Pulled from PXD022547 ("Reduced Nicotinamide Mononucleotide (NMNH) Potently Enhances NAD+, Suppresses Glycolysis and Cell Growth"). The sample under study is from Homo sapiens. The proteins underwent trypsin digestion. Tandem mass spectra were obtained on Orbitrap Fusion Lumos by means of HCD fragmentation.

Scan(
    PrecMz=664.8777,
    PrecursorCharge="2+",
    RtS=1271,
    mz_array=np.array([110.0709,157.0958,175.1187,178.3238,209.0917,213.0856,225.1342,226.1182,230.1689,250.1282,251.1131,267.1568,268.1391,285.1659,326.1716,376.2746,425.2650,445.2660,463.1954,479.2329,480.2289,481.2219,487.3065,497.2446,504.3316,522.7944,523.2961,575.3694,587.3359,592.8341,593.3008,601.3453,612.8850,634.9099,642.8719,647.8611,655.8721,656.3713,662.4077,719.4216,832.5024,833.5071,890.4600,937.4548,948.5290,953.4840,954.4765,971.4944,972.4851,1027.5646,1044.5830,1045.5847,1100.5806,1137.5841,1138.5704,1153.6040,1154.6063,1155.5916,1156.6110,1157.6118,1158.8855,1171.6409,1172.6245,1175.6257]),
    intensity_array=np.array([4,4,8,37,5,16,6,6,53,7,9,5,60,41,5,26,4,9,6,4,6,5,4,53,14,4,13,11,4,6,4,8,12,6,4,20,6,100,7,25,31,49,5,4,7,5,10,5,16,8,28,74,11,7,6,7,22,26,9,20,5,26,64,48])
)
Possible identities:
1) QRPDLGSAQK[TMT6plex] - 99%
Elemental formula: C53[13C]4H98N17[15N]O18
Matched intensity: 35%
Cleavages seen: 6 of 9
Source protein: DNA replication licensing factor MCM4 (MCM4, P33991)
Observed mass: 1327.741 Da
Order taken from the database: Q1-R2, P3-D4, G6-S7
Peak assignments: tag ion at 230.1689, b2-H2O+ at 267.1568, b2-NH3+ at 268.1391, b2+ at 285.1659, PDL internal at 326.1716, y1+ at 376.2746, b4-H2O+ at 479.2329, y2-NH3+ at 487.3065, b4+ at 497.2446, y2+ at 504.3316, y8++ at 522.7944, y3+ at 575.3694, b5-NH3+ at 593.3008, parent-H2O++ at 655.8721, y5+ at 719.4216, y6+ at 832.5024, b9+ at 953.4840, y8-NH3+ at 1027.5646, y8+ at 1044.5830